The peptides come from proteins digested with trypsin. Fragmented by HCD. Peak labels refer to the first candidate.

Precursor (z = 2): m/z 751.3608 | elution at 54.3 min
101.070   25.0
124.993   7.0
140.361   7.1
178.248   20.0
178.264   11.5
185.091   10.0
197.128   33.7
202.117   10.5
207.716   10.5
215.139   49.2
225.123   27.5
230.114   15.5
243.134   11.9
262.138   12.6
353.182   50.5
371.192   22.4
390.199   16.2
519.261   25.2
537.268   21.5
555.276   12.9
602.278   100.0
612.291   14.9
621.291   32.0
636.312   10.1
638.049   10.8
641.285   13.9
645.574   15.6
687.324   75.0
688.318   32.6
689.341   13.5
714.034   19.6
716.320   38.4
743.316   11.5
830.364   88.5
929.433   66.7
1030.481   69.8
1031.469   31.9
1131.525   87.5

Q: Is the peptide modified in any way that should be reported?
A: No modification to report.

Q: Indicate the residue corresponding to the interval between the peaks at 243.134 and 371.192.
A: The interval measures 128.058 and matches glutamine (Q), residue mass 128.059.

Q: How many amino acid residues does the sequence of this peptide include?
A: Residue count: 13.

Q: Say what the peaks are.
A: 262.14 (y2) | 390.20 (y3) | 602.28 (y5) | 716.32 (y6) | 830.36 (y7) | 929.43 (y8) | 1030.48 (y9) | 1131.53 (y10) | 243.13 (b2) | 371.19 (b3) | 621.29 (y11-H2O++) | 225.12 (b2-H2O) | 353.18 (b3-H2O) | 555.28 (b5-H2O) | 215.14 (a2) | 202.12 (internal QT-CO) | 230.11 (internal QT) | 101.07 (imm. Q)

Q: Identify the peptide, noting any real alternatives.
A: ELQTTVNNPDQDK
How sure: 0.99

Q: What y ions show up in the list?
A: y2, y3, y5, y6, y7, y8, y9 and y10.

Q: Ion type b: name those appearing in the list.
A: b2 and b3.